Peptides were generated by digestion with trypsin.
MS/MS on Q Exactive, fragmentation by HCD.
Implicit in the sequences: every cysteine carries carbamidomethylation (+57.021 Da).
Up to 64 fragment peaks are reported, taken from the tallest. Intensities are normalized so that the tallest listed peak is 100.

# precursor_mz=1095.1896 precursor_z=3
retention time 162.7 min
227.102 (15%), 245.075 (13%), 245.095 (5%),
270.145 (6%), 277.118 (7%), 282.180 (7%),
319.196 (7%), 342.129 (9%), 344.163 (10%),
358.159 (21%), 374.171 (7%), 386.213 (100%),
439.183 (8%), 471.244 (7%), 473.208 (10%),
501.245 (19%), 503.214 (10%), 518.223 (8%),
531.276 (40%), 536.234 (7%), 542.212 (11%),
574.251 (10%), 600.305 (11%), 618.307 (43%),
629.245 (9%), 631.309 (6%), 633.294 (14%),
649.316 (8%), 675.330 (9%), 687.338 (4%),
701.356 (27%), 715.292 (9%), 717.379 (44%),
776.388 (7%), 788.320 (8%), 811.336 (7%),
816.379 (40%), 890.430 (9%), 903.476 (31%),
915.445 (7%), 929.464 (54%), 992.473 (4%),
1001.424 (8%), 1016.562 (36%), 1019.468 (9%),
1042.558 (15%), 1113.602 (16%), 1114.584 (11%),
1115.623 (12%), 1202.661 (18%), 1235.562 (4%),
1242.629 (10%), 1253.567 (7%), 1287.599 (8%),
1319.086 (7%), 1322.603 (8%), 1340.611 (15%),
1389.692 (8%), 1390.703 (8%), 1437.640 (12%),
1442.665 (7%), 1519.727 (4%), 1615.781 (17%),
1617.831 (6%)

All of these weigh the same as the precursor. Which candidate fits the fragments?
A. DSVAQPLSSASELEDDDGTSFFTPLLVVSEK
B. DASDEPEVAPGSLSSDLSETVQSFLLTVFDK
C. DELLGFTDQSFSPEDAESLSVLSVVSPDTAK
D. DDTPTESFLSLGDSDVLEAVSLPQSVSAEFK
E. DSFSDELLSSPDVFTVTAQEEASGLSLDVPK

Result: C, DELLGFTDQSFSPEDAESLSVLSVVSPDTAK.

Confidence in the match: 0.90
Ion assignments: b2 = 245.075 | y3 = 319.196 | internal PED = 342.129 | b3 = 358.159 | b4 = 471.244 | y5 = 531.276 | internal PEDAE = 542.212 | y6-H2O = 600.305 | y6 = 618.307 | b6 = 675.330 | y7 = 717.379 | b7 = 776.388 | y9 = 903.476 | y18-NH3²⁺ = 915.445 | y10 = 1016.562 | b9 = 1019.468 | y11 = 1115.623 | y12 = 1202.661 | b11-H2O = 1235.562 | b11 = 1253.567 | b12-H2O = 1322.603 | b12 = 1340.611 | b13 = 1437.640